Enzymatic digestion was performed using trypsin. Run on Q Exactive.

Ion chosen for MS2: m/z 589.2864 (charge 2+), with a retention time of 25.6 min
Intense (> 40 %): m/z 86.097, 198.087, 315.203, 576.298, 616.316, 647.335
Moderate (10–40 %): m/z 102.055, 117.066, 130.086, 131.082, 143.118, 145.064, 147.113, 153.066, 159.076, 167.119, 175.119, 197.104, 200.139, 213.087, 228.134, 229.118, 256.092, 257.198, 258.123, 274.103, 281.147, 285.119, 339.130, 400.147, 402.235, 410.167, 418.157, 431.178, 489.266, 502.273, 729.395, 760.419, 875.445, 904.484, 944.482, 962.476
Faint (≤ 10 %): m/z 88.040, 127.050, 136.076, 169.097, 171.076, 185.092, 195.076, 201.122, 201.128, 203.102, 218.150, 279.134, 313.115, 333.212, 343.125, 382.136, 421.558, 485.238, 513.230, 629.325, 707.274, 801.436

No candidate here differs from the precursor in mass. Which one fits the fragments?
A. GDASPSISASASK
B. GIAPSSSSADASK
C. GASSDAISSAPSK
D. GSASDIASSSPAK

D, namely GSASDIASSSPAK.

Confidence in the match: near certain, 99%
Ions assigned: 647.34 y7, 315.20 y3, 576.30 y6, 86.10 immonium L/I, 198.09 b3-H2O, 760.42 y8, 962.48 y10, 875.45 y9, 200.14 y2-H2O, 402.24 y4, 159.08 int. SA, 147.11 y1, 274.10 int. ASD, 400.15 b5-H2O, 489.27 y5, 117.07 a2, 229.12 int. DI, 285.12 b4-H2O, 131.08 int. SA-CO, 256.09 int. ASD-H2O, 130.09 y1-NH3, 418.16 b5, 629.33 y7-H2O, 201.12 y2-NH3, 127.05 b2-H2O, 218.15 y2, 88.04 immonium D, 185.09 int. SP, 169.10 int. PA, 513.23 b6-H2O